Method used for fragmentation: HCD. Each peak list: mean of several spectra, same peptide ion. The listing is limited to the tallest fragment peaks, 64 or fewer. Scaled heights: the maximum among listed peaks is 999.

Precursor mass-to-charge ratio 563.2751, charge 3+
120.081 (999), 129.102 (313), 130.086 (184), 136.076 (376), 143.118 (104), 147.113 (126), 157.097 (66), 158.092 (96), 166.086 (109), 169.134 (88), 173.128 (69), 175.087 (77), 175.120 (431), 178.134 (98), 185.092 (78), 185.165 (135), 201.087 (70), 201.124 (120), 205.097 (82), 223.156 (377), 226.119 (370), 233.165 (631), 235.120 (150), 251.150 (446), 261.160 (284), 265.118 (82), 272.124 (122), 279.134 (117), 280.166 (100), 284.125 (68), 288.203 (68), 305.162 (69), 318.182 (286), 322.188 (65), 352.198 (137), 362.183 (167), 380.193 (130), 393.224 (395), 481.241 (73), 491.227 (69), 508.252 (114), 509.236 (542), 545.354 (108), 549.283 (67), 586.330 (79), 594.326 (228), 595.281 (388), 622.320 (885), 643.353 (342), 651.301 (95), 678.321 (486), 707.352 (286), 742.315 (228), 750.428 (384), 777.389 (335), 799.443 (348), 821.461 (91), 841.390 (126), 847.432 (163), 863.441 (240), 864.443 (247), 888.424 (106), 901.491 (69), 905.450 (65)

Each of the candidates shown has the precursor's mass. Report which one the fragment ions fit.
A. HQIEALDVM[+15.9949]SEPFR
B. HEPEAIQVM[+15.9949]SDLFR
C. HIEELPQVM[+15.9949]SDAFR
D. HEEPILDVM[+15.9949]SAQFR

Option C, HIEELPQVM[+15.9949]SDAFR.

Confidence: very high, 99%
Peak assignments: {"120.081": "immonium F", "622.320": "b5", "509.236": "b4", "678.321": "y6-CH4SO", "251.150": "b2", "175.120": "y1", "393.224": "y3", "595.281": "y5", "223.156": "a2", "226.119": "int. PQ", "777.389": "y7-CH4SO", "742.315": "y6", "594.326": "a5", "362.183": "b3-H2O", "847.432": "b7", "352.198": "a3", "380.193": "b3", "841.390": "y7", "508.252": "y4", "158.092": "y1-NH3", "481.241": "a4", "305.162": "y2-NH3", "491.227": "b4-H2O", "322.188": "y2", "905.450": "y8-CH4SO"}